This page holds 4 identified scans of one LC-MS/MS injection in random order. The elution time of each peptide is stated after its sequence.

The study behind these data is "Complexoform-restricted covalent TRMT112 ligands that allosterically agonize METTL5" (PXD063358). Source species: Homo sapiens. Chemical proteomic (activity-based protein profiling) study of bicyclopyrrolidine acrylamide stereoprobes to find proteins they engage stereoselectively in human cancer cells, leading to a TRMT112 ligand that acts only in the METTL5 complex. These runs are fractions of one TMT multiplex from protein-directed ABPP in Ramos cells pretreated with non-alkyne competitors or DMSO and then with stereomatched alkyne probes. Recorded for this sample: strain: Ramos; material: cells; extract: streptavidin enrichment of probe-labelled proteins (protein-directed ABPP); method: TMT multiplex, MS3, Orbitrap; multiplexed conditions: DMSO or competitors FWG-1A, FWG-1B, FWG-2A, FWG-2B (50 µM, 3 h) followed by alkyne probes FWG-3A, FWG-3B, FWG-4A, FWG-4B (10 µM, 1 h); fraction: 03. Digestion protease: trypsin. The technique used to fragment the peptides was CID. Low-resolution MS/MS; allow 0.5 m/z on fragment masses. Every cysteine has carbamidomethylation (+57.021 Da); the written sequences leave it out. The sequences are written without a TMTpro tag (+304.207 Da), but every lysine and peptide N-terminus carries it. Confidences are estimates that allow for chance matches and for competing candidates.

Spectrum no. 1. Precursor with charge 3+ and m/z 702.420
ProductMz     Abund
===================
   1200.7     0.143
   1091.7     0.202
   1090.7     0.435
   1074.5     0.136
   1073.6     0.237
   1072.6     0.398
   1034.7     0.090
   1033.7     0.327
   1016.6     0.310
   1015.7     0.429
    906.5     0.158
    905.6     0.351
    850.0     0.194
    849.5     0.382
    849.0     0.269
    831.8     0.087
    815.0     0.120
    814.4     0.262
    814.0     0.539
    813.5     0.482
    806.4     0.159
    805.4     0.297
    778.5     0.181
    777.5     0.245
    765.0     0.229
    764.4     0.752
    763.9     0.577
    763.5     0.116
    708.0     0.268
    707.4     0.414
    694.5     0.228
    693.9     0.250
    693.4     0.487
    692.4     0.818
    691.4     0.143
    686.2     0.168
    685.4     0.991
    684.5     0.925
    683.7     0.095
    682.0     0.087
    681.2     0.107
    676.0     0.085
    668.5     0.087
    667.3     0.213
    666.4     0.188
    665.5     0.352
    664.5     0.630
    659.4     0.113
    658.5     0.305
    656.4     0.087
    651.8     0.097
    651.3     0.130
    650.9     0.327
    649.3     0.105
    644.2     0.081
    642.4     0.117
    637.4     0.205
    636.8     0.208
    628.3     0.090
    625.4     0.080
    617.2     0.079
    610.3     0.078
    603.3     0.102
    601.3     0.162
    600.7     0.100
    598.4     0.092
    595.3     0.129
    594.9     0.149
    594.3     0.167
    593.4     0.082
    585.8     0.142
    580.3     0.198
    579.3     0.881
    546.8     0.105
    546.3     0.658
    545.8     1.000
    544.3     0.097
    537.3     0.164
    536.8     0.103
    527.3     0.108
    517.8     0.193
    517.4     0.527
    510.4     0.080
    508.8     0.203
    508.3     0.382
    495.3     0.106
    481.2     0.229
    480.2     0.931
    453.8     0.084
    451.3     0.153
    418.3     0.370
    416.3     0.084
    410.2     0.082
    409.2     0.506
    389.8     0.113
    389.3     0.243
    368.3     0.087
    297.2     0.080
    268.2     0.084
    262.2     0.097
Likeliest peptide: LVFLQQGPLLLVAM[+15.9949]SR
Estimated probability: 99%
Alternatives: none
Fragment assignments:
ion	m/z
y2	262.2
y3	409.2
y4	480.2
y5	579.3
y6	692.4
y7	805.4
y9	1015.7
y9^2+	508.3
y10	1072.6
y10^2+	536.8
y11	1200.7
b1	418.3
b2	517.4
b3	664.5
b4	777.5
b5	905.6
b6	1033.7
b7	1090.7
b8^2+	594.3
b9^2+	650.9
b10^2+	707.4
b11^2+	764.4
b12^2+	814.0
b13^2+	849.5
y3 13C	410.2
y4 13C	481.2
y5 13C	580.3
b3 13C	665.5
y6 13C	693.4
y7 13C	806.4
b5 13C	906.5
y9 13C	1016.6
b6 13C	1034.7
b7 13C	1091.7
Retention time: 170.7 min

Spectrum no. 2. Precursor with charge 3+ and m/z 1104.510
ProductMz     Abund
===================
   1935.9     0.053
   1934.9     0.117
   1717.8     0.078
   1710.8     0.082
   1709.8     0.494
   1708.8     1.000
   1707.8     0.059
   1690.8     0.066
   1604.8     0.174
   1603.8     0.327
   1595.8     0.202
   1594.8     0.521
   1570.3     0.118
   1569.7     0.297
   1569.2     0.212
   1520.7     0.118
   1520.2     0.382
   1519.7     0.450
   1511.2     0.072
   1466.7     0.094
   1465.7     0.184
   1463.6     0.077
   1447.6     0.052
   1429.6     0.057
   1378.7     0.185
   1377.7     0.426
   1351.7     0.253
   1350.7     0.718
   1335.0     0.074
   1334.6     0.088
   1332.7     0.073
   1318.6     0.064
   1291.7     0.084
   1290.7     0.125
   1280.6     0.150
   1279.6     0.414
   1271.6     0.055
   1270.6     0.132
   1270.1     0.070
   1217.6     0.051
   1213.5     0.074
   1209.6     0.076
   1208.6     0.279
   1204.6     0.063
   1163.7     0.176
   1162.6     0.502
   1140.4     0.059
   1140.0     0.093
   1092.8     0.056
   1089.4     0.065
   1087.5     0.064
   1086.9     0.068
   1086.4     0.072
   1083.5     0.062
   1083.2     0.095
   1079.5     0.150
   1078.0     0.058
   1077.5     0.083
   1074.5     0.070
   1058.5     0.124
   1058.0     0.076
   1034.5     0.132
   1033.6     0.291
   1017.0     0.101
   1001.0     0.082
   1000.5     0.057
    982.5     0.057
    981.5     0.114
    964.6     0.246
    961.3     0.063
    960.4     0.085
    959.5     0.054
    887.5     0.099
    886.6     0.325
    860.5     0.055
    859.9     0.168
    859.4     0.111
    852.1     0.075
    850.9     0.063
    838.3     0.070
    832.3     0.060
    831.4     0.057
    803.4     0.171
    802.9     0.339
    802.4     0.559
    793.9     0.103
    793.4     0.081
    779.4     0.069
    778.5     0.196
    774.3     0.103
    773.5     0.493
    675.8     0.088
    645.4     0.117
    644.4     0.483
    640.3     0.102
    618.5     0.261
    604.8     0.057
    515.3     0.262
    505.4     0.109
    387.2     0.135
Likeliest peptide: SLLCGEDEAADENPESQEM[+15.9949]LEEQLVR
Estimated probability: 99%
Alternatives: none
Fragment assignments:
ion	m/z
y3	387.2
y4	515.3
y5	644.4
y6	773.5
y7	886.6
y8	1033.6
y9	1162.6
y10	1290.7
y11	1377.7
y13	1603.8
y13^2+	802.4
y14	1717.8
y14^2+	859.9
y16^2+	981.5
y17^2+	1017.0
b2	505.4
b3	618.5
b4	778.5
b6	964.6
b7	1079.5
b8	1208.6
b9	1279.6
b9^2+	640.3
b10	1350.7
b11	1465.7
b12	1594.8
b13	1708.8
b15	1934.9
b18^2+	1140.0
b19^2+	1213.5
b20^2+	1270.1
b21^2+	1334.6
b24^2+	1519.7
b25^2+	1569.7
b10-H2O	1332.7
b13-H2O	1690.8
b19-H2O^2+	1204.6
y5 13C	645.4
y6 13C	774.3
b4 13C	779.4
y7 13C	887.5
y8 13C	1034.5
y9 13C	1163.7
b8 13C	1209.6
b9 13C	1280.6
y10 13C	1291.7
b10 13C	1351.7
y11 13C	1378.7
b11 13C	1466.7
b12 13C	1595.8
y13 13C	1604.8
b13 13C	1709.8
b15 13C	1935.9
Retention time: 103.6 min

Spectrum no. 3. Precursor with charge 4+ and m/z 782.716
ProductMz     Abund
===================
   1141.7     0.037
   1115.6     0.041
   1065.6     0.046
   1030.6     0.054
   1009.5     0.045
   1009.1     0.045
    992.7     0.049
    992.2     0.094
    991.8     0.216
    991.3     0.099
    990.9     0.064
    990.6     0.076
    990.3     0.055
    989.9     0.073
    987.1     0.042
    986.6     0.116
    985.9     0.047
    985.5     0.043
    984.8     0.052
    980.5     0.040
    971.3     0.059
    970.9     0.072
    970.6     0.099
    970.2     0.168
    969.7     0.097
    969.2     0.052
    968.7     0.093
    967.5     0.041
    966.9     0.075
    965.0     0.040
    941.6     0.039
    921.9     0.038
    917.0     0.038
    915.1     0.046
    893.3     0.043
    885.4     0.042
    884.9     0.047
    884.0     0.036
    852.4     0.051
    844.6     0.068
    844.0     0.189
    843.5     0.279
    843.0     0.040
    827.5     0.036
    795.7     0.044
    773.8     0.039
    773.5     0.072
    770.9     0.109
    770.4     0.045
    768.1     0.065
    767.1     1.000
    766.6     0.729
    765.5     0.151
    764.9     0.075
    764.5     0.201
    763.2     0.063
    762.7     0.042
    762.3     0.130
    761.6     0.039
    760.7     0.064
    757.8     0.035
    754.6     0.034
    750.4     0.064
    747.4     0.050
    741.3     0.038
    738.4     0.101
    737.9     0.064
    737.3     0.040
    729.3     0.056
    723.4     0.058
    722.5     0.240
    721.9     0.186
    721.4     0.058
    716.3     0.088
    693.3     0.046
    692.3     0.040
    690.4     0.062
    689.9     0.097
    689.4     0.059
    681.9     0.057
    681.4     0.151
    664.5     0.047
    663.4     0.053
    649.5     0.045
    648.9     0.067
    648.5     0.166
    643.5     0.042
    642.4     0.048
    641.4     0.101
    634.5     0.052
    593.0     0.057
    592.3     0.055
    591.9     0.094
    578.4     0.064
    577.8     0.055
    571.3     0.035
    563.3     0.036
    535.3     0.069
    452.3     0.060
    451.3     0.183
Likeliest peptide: FKGQILM[+15.9949]PNIGYGSNKK
Estimated probability: 99%
Alternatives: none
Fragment assignments:
ion	m/z
y1	451.3
y5	1141.7
y8^2+	738.4
y10^2+	843.5
b3	941.6
b5^2+	591.9
b6^2+	648.5
b7^2+	721.9
b8^2+	770.9
y7^2+ or y13-H2O^3+	681.4
Retention time: 115.9 min

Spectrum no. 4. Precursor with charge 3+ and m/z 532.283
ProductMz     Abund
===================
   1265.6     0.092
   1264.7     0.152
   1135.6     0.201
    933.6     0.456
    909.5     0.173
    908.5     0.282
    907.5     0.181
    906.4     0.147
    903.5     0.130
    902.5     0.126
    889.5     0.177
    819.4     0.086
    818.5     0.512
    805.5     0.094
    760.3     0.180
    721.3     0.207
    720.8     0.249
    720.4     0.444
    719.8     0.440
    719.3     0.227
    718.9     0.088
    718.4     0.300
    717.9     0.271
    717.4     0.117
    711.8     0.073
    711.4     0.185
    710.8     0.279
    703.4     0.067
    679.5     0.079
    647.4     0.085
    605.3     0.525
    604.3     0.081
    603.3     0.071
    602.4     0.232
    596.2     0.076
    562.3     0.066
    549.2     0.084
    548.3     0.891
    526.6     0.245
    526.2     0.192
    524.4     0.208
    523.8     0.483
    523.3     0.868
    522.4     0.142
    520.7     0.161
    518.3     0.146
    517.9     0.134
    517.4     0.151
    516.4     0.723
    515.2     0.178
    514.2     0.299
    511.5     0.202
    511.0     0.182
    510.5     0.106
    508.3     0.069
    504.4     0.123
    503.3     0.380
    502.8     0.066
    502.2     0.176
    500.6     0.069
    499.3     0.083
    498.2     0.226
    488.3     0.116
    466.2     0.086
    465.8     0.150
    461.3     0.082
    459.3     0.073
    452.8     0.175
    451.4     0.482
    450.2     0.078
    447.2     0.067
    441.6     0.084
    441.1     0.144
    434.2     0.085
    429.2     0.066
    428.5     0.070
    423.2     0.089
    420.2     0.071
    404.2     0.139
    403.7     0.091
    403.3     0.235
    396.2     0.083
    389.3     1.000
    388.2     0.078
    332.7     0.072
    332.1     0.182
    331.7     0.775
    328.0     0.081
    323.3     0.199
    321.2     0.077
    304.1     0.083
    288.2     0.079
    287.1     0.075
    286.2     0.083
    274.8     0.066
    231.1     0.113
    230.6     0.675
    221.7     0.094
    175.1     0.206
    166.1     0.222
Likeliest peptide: VVVTDDSDERR
Estimated probability: 99%
Alternatives: none
Fragment assignments:
ion	m/z
y1	175.1
y2^2+	166.1
y3^2+	230.6
y4^2+	288.2
y5^2+	331.7
y6^2+	389.3
y10^2+	596.2
b2	503.3
b3	602.4
b4	703.4
b5	818.5
b6	933.6
b7^2+	511.0
b8	1135.6
b9	1264.7
b10^2+	710.8
y6-NH3	760.3
parent-H2O^3+	526.6
b2 13C	504.4
b3 13C	603.3
b5 13C	819.4
b9 13C	1265.6
Retention time: 24.3 min